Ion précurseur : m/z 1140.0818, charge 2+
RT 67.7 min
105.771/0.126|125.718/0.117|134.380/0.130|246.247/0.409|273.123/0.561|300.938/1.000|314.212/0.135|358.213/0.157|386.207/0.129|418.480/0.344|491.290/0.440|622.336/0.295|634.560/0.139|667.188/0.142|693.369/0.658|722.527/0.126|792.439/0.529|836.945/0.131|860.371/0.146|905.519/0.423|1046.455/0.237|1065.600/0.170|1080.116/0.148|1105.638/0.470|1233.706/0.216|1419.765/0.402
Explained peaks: 693.37 [y7] | 273.12 [b3] | 792.44 [y8] | 1105.64 [y11] | 491.29 [y5] | 905.52 [y9] | 1419.77 [y13] | 622.34 [y6] | 1046.46 [b9] | 1233.71 [y12] | 358.21 [a4] | 860.37 [b8] | 314.21 [int(SLI)] | 386.21 [b4]
Sequences that fit:
1. TGNLSEEEWQSLIVAMGSLSK 0.90
Modifications: none | Theoretical neutral mass: 2278.1151 Da | Precursor error: +14.9 ppm | Intensity explained: 62% | Bond coverage: 10 of 20 | Measured neutral mass: 2278.149 Da | Order not shown by the fragments: T1-N3, S5-E8, S11-L12, G17-K21

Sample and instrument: Digestion was done with trypsin. Note that the data were acquired on Q Exactive HF-X with HCD fragmentation.